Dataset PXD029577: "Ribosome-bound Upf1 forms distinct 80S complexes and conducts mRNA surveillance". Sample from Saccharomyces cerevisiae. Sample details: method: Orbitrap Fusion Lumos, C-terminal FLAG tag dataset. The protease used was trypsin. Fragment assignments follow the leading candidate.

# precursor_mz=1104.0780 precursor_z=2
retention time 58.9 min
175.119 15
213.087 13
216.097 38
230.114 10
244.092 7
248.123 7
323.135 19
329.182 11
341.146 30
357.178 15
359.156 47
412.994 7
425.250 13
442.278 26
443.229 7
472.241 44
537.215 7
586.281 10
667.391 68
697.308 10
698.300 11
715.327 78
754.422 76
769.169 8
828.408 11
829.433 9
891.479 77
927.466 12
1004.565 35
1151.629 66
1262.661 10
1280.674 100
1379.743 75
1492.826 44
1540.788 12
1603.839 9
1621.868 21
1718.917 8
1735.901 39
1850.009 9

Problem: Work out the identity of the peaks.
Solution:
  175.119 y1 +R
  442.278 y4 +PAV
  667.391 y6 +PQ
  754.422 y7 +S
  891.479 y8 +H
  1004.565 y9 +L
  1151.629 y10 +F
  1280.674 y11 +E
  1379.743 y12 +V
  1492.826 y13 +L
  1621.868 y14 +E
  1735.901 y15 +N
  359.156 b3 +[Acetyl]-TSQ
  472.241 b4 +L
  586.281 b5 +N
  715.327 b6 +E
  828.408 b7 +L
  425.250 y4-17
  1262.661 y11-18
  213.087 b2-18
  341.146 b3-18
  697.308 b6-18
  698.300 b6-17
  216.097 int SQ
  244.092 int NE
  329.182 int SQL
  357.178 int LNE

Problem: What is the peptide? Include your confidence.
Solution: [Acetyl]-TSQLNELVEFLHSPQPAVR (secure, 99%)

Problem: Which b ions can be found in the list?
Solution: b3, b4, b5, b6 and b7.

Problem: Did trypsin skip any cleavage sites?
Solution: None were missed.

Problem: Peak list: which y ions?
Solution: y1, y4, y6, y7, y8, y9, y10, y11, y12, y13, y14 and y15.

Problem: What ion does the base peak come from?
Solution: m/z 1280.674, ion y11, the last 11 residues (EFLHSPQPAVR), charge 1+.